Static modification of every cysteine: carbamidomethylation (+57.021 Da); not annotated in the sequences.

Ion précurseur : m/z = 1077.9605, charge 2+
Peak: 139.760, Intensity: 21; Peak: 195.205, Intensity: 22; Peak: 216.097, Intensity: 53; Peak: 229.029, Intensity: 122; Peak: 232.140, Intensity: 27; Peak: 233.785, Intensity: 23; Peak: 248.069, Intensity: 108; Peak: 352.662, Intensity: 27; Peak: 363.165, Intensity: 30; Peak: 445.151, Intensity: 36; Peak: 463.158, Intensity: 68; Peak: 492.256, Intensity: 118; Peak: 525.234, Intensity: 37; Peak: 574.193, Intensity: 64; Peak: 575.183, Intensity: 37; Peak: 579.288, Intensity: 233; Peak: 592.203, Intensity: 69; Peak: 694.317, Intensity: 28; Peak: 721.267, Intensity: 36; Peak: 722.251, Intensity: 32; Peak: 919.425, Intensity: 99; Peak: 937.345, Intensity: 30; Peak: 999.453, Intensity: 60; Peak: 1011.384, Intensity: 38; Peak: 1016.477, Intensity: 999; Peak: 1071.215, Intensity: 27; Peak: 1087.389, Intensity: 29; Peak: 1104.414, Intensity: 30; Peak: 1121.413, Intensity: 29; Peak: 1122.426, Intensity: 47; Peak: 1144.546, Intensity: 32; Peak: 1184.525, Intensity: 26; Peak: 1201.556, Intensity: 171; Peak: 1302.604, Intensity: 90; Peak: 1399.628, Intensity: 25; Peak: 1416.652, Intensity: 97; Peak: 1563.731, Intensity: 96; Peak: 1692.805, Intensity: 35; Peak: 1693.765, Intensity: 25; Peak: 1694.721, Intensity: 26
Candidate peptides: {"SCNTEFNTGQPPQDSPYGR": "near certain"}
Modifications: only the fixed ones | Molecular formula: C89H131N27O34S | Calculated monoisotopic mass: 2153.9072 Da | Precursor error: -0.4 ppm | Explained intensity: 86% | Cleavages seen: 13 of 18 | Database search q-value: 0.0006 | Protein: Phytanoyl-CoA hydroxylase-interacting protein (PHYHIP, Q92561) | Organism: Homo sapiens | Termini: one end was not made by the enzyme | Residues the ladder does not order: S1-C2, N3-T4, P12-Q13, P16-Y17, G18-R19
Labelled peaks:
Peak: 139.760, Intensity: 21 [none]; Peak: 195.205, Intensity: 22 [none]; Peak: 216.097, Intensity: 53 [NT internal]; Peak: 229.029, Intensity: 122 [none]; Peak: 232.140, Intensity: 27 [y(2)]; Peak: 233.785, Intensity: 23 [none]; Peak: 248.069, Intensity: 108 [b(2)]; Peak: 352.662, Intensity: 27 [none]; Peak: 363.165, Intensity: 30 [FNT internal]; Peak: 445.151, Intensity: 36 [b(4)-H2O]; Peak: 463.158, Intensity: 68 [b(4)]; Peak: 492.256, Intensity: 118 [y(4)]; Peak: 525.234, Intensity: 37 [none]; Peak: 574.193, Intensity: 64 [b(5)-H2O]; Peak: 575.183, Intensity: 37 [b(5)-NH3]; Peak: 579.288, Intensity: 233 [y(5)]; Peak: 592.203, Intensity: 69 [b(5)]; Peak: 694.317, Intensity: 28 [y(6)]; Peak: 721.267, Intensity: 36 [b(6)-H2O]; Peak: 722.251, Intensity: 32 [b(6)-NH3]; Peak: 919.425, Intensity: 99 [y(8)]; Peak: 937.345, Intensity: 30 [b(8)-NH3]; Peak: 999.453, Intensity: 60 [y(9)-NH3]; Peak: 1011.384, Intensity: 38 [b(9)]; Peak: 1016.477, Intensity: 999 [y(9)]; Peak: 1071.215, Intensity: 27 [none]; Peak: 1087.389, Intensity: 29 [none]; Peak: 1104.414, Intensity: 30 [none]; Peak: 1121.413, Intensity: 29 [none]; Peak: 1122.426, Intensity: 47 [b(10)-NH3]; Peak: 1144.546, Intensity: 32 [y(10)]; Peak: 1184.525, Intensity: 26 [y(11)-NH3]; Peak: 1201.556, Intensity: 171 [y(11)]; Peak: 1302.604, Intensity: 90 [y(12)]; Peak: 1399.628, Intensity: 25 [y(13)-NH3]; Peak: 1416.652, Intensity: 97 [y(13)]; Peak: 1563.731, Intensity: 96 [y(14)]; Peak: 1692.805, Intensity: 35 [none]; Peak: 1693.765, Intensity: 25 [none]; Peak: 1694.721, Intensity: 26 [none]

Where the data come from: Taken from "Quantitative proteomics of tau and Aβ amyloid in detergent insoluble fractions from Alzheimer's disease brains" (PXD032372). Sampled organism(s): Homo sapiens. Sample conditions: material: frontal cortex; clinical group: Alzheimer's disease. The proteins underwent trypsin digestion. Acquisition: HCD on Orbitrap Eclipse.